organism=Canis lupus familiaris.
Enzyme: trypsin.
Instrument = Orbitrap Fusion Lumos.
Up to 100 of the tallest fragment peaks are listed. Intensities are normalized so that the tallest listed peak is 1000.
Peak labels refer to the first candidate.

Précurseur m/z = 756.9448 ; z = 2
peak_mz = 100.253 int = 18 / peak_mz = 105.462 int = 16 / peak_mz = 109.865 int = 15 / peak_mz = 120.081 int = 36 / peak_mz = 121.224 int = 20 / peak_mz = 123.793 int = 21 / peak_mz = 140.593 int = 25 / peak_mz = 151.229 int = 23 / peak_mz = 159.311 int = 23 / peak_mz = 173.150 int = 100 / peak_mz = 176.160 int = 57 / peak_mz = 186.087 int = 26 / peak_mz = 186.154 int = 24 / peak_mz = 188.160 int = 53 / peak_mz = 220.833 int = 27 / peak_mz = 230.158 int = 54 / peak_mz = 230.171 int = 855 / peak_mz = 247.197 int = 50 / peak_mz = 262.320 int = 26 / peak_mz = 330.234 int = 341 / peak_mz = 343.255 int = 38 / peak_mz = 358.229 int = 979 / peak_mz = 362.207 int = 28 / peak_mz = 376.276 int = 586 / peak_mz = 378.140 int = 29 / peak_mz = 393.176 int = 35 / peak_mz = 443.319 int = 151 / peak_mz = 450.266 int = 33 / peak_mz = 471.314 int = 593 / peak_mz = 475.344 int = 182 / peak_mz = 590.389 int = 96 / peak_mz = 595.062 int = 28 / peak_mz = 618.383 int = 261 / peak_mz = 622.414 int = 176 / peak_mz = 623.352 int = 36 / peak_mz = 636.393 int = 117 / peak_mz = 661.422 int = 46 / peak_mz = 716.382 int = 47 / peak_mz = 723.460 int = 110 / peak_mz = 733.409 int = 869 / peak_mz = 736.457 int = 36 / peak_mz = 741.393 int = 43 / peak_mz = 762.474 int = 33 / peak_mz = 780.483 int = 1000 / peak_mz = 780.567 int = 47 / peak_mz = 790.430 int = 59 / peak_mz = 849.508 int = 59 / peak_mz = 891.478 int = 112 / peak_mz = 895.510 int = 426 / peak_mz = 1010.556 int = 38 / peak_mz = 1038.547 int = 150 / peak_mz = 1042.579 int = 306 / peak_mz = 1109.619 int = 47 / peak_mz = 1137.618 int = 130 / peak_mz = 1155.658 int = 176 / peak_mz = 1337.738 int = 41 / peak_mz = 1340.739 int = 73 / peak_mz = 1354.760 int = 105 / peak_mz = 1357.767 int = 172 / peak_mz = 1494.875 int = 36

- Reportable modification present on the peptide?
  Yes, it carries a TMT 6/10/11-plex tag on the N-terminus and a TMT 6/10/11-plex tag on K8.

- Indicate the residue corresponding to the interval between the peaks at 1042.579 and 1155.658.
  The gap equals 113.079 and corresponds to leucine or isoleucine (L/I), which has a residue mass of 113.084.

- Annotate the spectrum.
  b1 = 358.229, tag ion = 230.171, b2 = 471.314, y1 = 376.276, a1 = 330.234, y6 = 1042.579, y2 = 475.344, y3 = 622.414, y7 = 1155.658, a2 = 443.319, b6 = 1038.547, b7 = 1137.618, b5 = 891.478, a7 = 1109.619, a6 = 1010.556, Imm-F = 120.081

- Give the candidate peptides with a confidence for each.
  [TMT6plex]-QLYEQFVK[TMT6plex]
Match probability: 90%

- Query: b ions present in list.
  b1, b2, b5, b6 and b7.

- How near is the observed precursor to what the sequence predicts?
  The error is -0.2 ppm relative to the theoretical m/z of 756.9450.